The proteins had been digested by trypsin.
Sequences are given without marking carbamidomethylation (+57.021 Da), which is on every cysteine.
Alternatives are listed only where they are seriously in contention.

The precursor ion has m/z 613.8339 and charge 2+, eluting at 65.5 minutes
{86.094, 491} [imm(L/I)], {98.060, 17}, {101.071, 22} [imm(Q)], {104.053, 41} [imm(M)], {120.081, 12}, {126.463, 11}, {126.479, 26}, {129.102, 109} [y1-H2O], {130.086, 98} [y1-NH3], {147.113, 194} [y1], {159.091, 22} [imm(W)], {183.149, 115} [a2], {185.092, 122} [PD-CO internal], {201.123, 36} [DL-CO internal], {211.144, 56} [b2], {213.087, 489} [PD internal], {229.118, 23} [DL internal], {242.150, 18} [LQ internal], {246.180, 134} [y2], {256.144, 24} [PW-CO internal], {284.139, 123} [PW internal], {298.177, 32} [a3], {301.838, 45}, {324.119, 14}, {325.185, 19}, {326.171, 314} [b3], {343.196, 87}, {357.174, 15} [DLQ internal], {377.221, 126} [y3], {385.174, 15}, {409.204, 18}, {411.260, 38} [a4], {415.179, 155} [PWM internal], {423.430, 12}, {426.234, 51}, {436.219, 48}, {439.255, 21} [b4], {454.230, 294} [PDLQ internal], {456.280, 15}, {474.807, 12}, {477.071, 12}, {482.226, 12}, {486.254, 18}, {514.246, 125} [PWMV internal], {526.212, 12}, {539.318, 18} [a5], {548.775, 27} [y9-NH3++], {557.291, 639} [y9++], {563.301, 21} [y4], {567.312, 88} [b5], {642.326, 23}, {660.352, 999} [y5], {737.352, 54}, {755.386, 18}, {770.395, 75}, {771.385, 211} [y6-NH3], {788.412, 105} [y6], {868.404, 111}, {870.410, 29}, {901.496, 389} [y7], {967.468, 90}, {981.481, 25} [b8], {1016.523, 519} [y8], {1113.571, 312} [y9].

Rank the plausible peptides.
IPDLQPWMVK
Estimated probability: 99%

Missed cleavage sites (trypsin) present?
Missed sites: 0.

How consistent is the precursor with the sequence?
The theoretical value, m/z 613.8337, yields a relative error of +0.3 ppm.

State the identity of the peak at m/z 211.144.
The identity of the m/z 211.144 peak is b2: the first 2 residues (IP), charge 1+.

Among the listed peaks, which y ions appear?
y1, y2, y3, y4, y5, y6, y7, y8 and y9.